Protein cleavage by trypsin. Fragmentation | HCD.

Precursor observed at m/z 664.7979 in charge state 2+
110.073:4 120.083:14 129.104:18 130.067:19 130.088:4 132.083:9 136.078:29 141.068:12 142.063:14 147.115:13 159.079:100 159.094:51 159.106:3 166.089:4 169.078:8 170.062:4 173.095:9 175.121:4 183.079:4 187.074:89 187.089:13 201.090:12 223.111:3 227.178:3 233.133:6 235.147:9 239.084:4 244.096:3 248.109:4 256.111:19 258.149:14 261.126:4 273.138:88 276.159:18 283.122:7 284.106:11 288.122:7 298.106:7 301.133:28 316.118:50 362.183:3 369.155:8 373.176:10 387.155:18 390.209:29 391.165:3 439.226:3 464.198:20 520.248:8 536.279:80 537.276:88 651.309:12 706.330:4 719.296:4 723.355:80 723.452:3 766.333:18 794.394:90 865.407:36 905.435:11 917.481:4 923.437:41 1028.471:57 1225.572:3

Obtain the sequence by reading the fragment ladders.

The neutral mass of the precursor (m/z 664.7979, 2+) is 1327.581 Da.

The y series is read from the C-terminus and starts from water plus a proton (19.018):
y1 147.115: +128.097 = K
y2 276.159: +129.044 = tentatively E
y3 439.226: +163.067 = Y
y4 536.279: +97.053 = P
y5 651.309: +115.030 = D
y6 766.333: +115.024 = D
y7 865.407: +99.074 = V
y8 1028.471: +163.064 = Y
Delta (MH+ - last y): 300.12 = a gap (could be H + Y, or N + W, in either order)

The b series is read from the N-terminus and starts from a proton (1.007):
b2 301.133: +300.126 = a gap (could be H + Y, or N + W, in either order)
b3 464.198: +163.065 = Y

These steps get as far as <300.126>YVDDPY<129.044>K, leaving the gaps open.

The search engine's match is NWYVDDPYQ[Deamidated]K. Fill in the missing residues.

300.126 Da is NW, whose residues add up to 300.122.
129.044 Da is Q[Deamidated], whose residues add up to 129.043.
Calculated mass 1327.572 Da; observed 1327.581 Da.

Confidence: very strong
Assignments: 147.115 -> y1, 276.159 -> y2, 439.226 -> y3, 536.279 -> y4, 651.309 -> y5, 766.333 -> y6, 865.407 -> y7, 1028.471 -> y8, 301.133 -> b2, 464.198 -> b3, 129.104 -> y1-H2O, 130.088 -> y1-NH3, 258.149 -> y2-H2O, 283.122 -> b2-H2O, 284.106 -> b2-NH3, 273.138 -> a2, 136.078 -> Y immonium, 159.094 -> W immonium